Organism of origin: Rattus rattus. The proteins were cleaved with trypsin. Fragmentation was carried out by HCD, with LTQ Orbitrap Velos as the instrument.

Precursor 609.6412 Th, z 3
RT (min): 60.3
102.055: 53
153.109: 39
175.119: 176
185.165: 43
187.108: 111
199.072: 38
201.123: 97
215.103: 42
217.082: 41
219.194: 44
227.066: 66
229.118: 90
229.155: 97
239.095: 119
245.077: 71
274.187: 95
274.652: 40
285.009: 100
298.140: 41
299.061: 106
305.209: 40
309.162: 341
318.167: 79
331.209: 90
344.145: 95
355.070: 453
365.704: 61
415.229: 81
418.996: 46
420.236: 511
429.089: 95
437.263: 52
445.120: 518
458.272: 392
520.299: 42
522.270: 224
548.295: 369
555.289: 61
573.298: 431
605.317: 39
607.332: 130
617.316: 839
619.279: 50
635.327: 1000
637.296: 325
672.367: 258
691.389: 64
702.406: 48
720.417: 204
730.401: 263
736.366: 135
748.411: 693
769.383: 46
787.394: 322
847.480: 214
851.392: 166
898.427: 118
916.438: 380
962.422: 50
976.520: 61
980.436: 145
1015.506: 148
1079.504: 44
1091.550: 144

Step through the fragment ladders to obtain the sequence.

The precursor is at m/z 609.6412, its charge is 3+, and its neutral mass is 1825.902 Da.

For the y series, read from the C-terminus and start from water plus a proton (19.018):
y1 175.119: +156.101 = R
y2 274.187: +99.068 = V
y4 522.270: +248.083 = a gap that could be M(+15.99) + T
y5 637.296: +115.026 = D
y6 736.366: +99.070 = V
y7 851.392: +115.026 = D
y8 980.436: +129.044 = E
y9 1079.504: +99.068 = V
MH+ minus the last y ion: 747.41 = a stretch that the mass alone does not identify

b ladder, read from the N-terminal end, beginning with a proton (1.007):
b1 420.236: +419.229 = D with the terminal +304.21
b2 548.295: +128.059 = Q
b3 635.327: +87.032 = S
b4 748.411: +113.084 = L/I
b5 847.480: +99.069 = V
b6 976.520: +129.040 = E
b7 1091.550: +115.030 = D

Partial sequence: (itraq8)-DQSLVEDVD[248.083]VR. Each L may be isoleucine.

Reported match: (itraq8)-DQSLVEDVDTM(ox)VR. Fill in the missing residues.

248.083: TM(ox), 248.083 by calculation
Calculated mass 1825.903 Da; observed 1825.902 Da.

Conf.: high, 99%
Assignments:
  102.055 imm(E)
  175.119 y1
  187.108 int DV-28
  199.072 int DT-18
  201.123 int SL
  215.103 int DV
  217.082 int DT
  227.066 int ED-18
  229.118 int VE
  245.077 int ED
  274.187 y2
  305.209 tag ion
  344.145 int VED
  420.236 b1
  458.272 y4-64
  520.299 a2
  522.270 y4
  548.295 b2
  573.298 y5-64
  607.332 a3
  617.316 b3-18
  619.279 y5-18
  635.327 b3
  637.296 y5
  672.367 y6-64
  720.417 a4
  730.401 b4-18
  736.366 y6
  748.411 b4
  787.394 y7-64
  847.480 b5
  851.392 y7
  916.438 y8-64
  962.422 y8-18
  976.520 b6
  980.436 y8
  1015.506 y9-64
  1079.504 y9
  1091.550 b7